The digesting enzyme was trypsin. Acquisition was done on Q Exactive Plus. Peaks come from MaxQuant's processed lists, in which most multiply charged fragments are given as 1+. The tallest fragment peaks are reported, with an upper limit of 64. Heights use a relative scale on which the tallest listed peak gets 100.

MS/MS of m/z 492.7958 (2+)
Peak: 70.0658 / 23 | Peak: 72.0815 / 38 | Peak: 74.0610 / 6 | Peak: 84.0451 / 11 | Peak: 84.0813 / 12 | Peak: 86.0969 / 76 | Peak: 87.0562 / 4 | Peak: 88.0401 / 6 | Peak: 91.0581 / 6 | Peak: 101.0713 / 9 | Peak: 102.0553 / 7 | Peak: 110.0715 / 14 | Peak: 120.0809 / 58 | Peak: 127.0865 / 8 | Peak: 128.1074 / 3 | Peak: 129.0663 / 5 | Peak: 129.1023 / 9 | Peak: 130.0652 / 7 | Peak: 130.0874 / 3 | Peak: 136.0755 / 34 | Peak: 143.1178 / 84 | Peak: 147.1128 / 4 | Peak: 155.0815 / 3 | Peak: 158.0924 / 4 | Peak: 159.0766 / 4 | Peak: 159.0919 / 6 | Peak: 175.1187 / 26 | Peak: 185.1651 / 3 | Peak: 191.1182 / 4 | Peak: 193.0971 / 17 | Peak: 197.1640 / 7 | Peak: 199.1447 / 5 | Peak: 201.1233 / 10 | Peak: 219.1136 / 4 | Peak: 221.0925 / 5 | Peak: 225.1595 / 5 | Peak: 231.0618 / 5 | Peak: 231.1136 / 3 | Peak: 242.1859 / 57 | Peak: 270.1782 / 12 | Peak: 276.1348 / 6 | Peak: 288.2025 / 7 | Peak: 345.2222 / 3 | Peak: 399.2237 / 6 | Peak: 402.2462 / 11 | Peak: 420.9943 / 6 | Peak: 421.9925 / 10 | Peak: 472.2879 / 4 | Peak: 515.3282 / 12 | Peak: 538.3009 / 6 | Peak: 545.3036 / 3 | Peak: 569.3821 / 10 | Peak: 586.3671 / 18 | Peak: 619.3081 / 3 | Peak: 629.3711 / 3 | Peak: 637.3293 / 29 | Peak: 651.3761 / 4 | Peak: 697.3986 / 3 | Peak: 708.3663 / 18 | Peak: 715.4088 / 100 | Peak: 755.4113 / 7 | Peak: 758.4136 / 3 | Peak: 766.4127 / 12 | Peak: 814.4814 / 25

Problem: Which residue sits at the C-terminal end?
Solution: R (arginine).

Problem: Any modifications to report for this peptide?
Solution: Yes. Modification list: carbamidomethylation on the N-terminus.

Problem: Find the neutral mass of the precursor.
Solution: Applying (m/z − 1.00728) × 2 yields 983.577 Da.

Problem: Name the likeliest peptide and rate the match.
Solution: [Carbamidomethyl]-LVEALGAVR
Reliability: 0.85

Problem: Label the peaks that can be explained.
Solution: 72.0815 is immonium V | 84.0451 is immonium E-18 | 86.0969 is immonium L/I | 101.0713 is int. GA-28 | 102.0553 is immonium E | 129.0663 is int. GA | 143.1178 is a1 | 158.0924 is y1-17 | 175.1187 is y1 | 242.1859 is a2 | 270.1782 is b2 | 345.2222 is y3 | 399.2237 is b3 | 402.2462 is y4 | 515.3282 is y5 | 586.3671 is y6 | 697.3986 is y7-18 | 715.4088 is y7 | 814.4814 is y8